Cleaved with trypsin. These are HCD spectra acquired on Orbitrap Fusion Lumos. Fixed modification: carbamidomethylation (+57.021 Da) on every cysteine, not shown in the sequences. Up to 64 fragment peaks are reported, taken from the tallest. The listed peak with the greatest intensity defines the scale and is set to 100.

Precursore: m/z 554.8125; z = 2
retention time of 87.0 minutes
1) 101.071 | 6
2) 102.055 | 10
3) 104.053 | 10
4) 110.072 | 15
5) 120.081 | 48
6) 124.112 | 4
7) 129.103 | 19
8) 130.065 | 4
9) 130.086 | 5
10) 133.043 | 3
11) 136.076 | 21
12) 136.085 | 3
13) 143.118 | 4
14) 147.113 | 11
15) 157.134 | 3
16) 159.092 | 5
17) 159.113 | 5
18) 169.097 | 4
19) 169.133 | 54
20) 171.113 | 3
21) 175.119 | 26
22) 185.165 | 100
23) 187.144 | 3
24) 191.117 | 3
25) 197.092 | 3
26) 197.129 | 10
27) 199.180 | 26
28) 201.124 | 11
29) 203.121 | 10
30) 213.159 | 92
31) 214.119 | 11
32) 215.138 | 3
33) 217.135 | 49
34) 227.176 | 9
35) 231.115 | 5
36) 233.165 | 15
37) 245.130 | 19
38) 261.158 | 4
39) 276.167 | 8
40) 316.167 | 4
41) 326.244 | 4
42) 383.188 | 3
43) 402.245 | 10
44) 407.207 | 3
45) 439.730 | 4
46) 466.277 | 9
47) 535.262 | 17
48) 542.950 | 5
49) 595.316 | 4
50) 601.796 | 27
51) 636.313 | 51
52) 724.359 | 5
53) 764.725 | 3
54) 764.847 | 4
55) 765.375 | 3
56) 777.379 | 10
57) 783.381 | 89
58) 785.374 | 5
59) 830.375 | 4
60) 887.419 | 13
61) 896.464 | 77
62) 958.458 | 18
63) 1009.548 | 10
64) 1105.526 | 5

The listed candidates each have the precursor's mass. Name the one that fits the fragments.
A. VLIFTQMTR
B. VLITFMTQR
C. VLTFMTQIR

The peptide is VLIFTQMTR (A).

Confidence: 99%
Annotation:
101.071	imm(Q)
104.053	imm(M)
120.081	imm(F)
175.119	y1
185.165	a2
199.180	LI-28 internal
213.159	b2
227.176	LI internal
233.165	IF-28 internal
261.158	IF internal
276.167	y2
326.244	b3
383.188	y6-18(2+)
407.207	y3
439.730	y7-18(2+)
535.262	y4
636.313	y5
765.375	y6-18
783.381	y6
896.464	y7
1009.548	y8